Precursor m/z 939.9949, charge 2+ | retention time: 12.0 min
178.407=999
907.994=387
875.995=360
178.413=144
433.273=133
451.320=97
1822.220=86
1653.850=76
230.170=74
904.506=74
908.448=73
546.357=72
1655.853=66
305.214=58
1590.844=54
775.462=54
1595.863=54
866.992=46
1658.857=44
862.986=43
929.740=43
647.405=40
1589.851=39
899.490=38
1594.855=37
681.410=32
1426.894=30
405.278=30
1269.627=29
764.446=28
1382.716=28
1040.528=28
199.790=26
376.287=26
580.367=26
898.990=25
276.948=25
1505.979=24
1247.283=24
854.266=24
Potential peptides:
- (tmtpro)-QLTQEM(ox)M(ox)TEK(tmtpro) (0.99)
Modified residues: a TMTpro tag on the N-terminus, oxidation on M6, oxidation on M7 and a TMTpro tag on K10
Chemical formula: C66[13C]14H137N15[15N]4O27S2
Calculated mass: 1877.9724 Da
Share of listed intensity explained: 31%
Taxon: Homo sapiens
Residues the ladder does not order: none
Fragment ions: 451.32 -> y1 | 580.37 -> y2 | 681.41 -> y3 | 433.27 -> b1 | 546.36 -> b2 | 647.41 -> b3 | 775.46 -> b4 | 904.51 -> b5 | 764.45 -> y4-CH4SO | 1040.53 -> y6-CH4SO | 1269.63 -> y8-CH4SO | 1382.72 -> y9-CH4SO | 405.28 -> a1 | 907.99 -> precursor-CH4SO^2 | 305.21 -> whole tag

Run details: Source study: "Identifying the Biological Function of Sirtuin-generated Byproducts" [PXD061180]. Sample origin: Homo sapiens. The sample was digested using trypsin. The instrument was Orbitrap Fusion Lumos, and the fragmentation method was HCD.